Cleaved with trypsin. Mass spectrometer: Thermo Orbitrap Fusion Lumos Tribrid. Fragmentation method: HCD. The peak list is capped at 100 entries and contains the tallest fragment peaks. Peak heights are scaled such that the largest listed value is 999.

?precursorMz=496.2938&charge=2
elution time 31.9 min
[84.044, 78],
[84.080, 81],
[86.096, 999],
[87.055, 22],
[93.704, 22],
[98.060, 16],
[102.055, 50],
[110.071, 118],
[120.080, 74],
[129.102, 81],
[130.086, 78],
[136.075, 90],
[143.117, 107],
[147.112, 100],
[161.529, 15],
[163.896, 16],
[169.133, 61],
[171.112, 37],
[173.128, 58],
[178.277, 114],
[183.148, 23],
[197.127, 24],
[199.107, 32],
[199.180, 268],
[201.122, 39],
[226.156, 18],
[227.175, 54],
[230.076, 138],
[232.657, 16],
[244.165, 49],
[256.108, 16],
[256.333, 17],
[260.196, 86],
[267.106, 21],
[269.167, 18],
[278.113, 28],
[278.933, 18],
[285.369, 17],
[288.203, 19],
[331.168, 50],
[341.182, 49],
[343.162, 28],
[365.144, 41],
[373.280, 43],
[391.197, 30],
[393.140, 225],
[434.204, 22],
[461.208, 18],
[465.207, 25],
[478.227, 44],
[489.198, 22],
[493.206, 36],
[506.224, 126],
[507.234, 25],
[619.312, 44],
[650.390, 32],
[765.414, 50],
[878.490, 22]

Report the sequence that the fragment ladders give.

The neutral mass calculated from the precursor m/z 496.2938 and charge 2+ is 990.573 Da.

For the y series, read from the C-terminus and start from water plus a proton (19.018):
y1 147.112: +128.094 = K
y2 260.196: +113.084 = L/I
y3 373.280: +113.084 = L/I
y5 650.390: +277.110 = possibly N + Y
y6 765.414: +115.024 = D
y7 878.490: +113.076 = L/I
Subtract the last y ion from the whole peptide (MH+): 113.09 = L/I

From a start of one proton (1.007), the b ions read from the N-terminal end:
b2 227.175: +226.168 = possibly L/I + L/I
b 619.312: +392.137 = an unresolved gap
End of the b ladder to MH+ - H2O: 354.26 = an unresolved gap

Combined: LLD{277.110}LLK. These steps give only the mass of each gap. I and L are not distinguished.

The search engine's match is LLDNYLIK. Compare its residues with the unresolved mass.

NY accounts for the 277.110 gap (calc. 277.106).
Total: 990.575 Da calculated, 990.573 Da from the precursor.

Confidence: high, 99%
Fragment assignments:
84.080: Imm-K-NH3
86.096: Imm-L/I
87.055: Imm-N
129.102: y1-H2O
130.086: y1-NH3
136.075: Imm-Y
147.112: y1
199.180: a2
227.175: b2
230.076: int. DN
260.196: y2
278.113: int. NY
343.162: int. LDN
373.280: y3
391.197: int. NYL
393.140: int. DNY
506.224: int. LDNY
619.312: b5
650.390: y5
765.414: y6
878.490: y7